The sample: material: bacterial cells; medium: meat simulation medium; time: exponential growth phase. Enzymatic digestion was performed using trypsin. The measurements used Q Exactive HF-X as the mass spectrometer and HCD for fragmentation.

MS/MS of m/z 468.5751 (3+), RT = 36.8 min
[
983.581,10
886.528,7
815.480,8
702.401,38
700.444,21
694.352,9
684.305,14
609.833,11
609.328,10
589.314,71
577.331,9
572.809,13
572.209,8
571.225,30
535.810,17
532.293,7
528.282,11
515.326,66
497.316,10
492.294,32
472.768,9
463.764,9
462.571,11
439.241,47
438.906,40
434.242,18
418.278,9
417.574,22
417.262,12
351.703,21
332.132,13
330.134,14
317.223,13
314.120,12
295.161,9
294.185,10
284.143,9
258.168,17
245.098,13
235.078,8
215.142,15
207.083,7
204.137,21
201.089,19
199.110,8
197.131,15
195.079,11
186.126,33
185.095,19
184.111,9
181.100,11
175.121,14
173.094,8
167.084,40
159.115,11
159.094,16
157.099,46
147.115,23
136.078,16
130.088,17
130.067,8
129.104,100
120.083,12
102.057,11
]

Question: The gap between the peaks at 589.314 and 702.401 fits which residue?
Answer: The interval measures 113.087 and matches leucine or isoleucine (L/I), residue mass 113.084.

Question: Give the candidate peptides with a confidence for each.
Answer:
  QMAEEILGDNKR (confident)

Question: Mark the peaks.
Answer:
* 589.314 = y5+
* 702.401 = y6+
* 571.225 = b5-H2O+
* 351.703 = y6++
* 330.134 = int AEE
* 684.305 = b6-H2O+
* 175.121 = y1+
* 572.809 = y10++
* 417.262 = y3+
* 314.120 = b3-NH3+
* 102.057 = immonium E
* 462.571 = p-H2O+++
* 528.282 = y9-H2O++
* 463.764 = y8-H2O++
* 472.768 = y8++
* 295.161 = y5++
* 815.480 = y7+
* 572.209 = b5-NH3+
* 532.293 = y4+
Probable second peptide in the scan: SPM[+15.9949]SPWGKPTLGK [z=3] - y1+ 147.115, b2+ 185.095, y2+ 204.137, y3+ 317.223, b3+ 332.132, y5+ 515.326, y7+ 700.444, y8+ 886.528, y9+ 983.581